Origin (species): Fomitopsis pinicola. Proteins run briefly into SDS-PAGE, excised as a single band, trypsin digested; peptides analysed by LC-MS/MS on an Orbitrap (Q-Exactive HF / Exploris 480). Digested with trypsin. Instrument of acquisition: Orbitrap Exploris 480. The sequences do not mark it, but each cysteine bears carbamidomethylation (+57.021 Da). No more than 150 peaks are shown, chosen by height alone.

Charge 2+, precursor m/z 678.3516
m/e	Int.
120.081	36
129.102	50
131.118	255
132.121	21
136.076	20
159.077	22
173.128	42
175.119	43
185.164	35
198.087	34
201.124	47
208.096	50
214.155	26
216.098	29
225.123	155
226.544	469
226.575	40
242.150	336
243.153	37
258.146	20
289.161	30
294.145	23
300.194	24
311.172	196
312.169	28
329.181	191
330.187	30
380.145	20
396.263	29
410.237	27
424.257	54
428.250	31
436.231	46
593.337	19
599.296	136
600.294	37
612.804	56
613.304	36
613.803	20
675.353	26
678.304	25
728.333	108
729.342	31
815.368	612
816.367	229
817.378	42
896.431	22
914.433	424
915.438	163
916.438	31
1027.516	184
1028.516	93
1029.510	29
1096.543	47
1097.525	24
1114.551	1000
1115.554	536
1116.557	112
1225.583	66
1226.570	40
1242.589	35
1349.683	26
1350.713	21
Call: IQSLVSEYFGGR
Conf.: almost certain
Modifications: none
Cleavages seen: 9 of 11
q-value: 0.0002
Neutral mass: 1354.689 Da
Annotated peaks: 1114.551 is y10, 815.368 is y7, 1115.554 is y10+i, 914.433 is y8, 242.150 is b2, 816.367 is y7+i, 311.172 is b3-H2O, 329.181 is b3, 1027.516 is y9, 915.438 is y8+i, 225.123 is b2-NH3, 599.296 is y5, 1116.557 is y10+2i, 728.333 is y6, 1028.516 is y9+i, 1225.583 is y11-NH3, 612.804 is y11-H2O²⁺, 424.257 is b4-H2O, 201.124 is SL internal, 1096.543 is y10-H2O, 436.231 is y4, 175.119 is y1, 173.128 is SL-CO internal, 817.378 is y7+2i, 243.153 is b2+i, 600.294 is y5+i, 120.081 is imm. F, 613.304 is y11-H2O²⁺+i, 198.087 is QS-H2O internal, 916.438 is y8+2i, 729.342 is y6+i, 428.250 is QSLV internal, 330.187 is b3+i, 289.161 is y3, 1029.510 is y9+2i, 216.098 is QS internal, 214.155 is a2, 300.194 is SLV internal, 1097.525 is y10-NH3, 896.431 is y8-H2O, 136.076 is imm. Y, 613.803 is y11-H2O²⁺+2i, 380.145 is SEY internal